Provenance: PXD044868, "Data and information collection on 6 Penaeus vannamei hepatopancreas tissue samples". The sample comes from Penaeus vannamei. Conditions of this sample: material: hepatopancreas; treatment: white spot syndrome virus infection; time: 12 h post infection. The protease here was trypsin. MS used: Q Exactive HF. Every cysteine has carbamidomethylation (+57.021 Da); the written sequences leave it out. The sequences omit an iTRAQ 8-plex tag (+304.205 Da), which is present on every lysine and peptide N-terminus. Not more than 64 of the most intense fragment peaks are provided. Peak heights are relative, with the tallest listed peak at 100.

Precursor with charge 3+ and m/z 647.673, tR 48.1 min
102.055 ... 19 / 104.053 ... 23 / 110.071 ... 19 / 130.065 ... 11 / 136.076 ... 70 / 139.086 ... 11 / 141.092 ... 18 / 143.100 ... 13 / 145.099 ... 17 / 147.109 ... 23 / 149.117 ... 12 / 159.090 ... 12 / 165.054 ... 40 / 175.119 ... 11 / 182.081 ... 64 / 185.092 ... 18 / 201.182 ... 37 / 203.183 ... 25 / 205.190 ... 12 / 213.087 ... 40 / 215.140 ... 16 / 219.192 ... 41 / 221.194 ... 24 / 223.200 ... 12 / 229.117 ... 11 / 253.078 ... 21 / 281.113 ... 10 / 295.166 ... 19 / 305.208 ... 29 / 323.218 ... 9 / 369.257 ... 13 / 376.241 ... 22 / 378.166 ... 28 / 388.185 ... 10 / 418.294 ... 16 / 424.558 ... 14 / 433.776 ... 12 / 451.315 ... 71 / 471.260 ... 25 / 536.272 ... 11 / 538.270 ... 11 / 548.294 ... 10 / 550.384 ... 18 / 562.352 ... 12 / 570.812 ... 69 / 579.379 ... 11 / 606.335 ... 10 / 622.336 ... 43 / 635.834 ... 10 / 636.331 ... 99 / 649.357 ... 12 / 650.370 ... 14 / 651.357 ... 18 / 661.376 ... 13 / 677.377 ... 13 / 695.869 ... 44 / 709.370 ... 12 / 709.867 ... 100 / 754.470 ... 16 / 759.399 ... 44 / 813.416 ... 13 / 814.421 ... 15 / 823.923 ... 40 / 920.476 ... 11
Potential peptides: {"KECNMFVELY": "very strong"}
Modifications: only the fixed ones | Formula: C73[13C]14H137N19[15N]2O24S2 | Backbone bonds with an ion: 8 of 9 | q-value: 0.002 | Observed mass: 1939.997 Da
Fragment matches:
- 182.08: y1
- 295.17: y2
- 369.26: b1 2+
- 433.78: b2 2+
- 570.81: b4 2+
- 636.33: b5 2+
- 709.87: b6 2+
- 759.40: b7 2+
- 823.92: b8 2+
- 102.06: E immonium
- 104.05: M immonium
- 136.08: Y immonium
- 305.21: whole tag